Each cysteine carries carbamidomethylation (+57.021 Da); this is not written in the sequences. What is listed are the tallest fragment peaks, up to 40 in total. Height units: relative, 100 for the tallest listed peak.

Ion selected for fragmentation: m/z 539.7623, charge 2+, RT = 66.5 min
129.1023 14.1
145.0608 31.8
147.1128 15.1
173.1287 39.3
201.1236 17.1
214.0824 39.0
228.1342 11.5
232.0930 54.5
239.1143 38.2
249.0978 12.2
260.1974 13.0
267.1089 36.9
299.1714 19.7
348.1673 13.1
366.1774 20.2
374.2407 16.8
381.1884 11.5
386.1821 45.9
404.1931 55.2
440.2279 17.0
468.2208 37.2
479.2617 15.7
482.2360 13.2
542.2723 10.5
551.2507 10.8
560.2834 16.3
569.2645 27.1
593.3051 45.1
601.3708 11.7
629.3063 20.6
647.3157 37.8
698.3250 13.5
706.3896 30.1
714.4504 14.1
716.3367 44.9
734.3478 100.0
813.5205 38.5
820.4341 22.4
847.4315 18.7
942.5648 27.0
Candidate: GSSISIQWNS, probability 40%
Neutral mass: 1077.510 Da
Assignments: 734.3478 [y6], 232.0930 [b3], 716.3367 [y6-H2O], 214.0824 [b3-H2O], 647.3157 [y5], 145.0608 [b2], 629.3063 [y5-H2O], 847.4315 [y7], 542.2723 [int(IQWN)]

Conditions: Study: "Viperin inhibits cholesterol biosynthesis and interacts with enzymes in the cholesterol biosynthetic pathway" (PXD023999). Organism: Homo sapiens. Sample conditions: strain: HEK293T; material: cells; genotype: 3x-FLAG-viperin overexpression; treatment: anti-FLAG pull-down; extract: anti-FLAG immunoprecipitation. Protein cleavage by trypsin. Note that the data were acquired on Orbitrap Fusion with HCD fragmentation.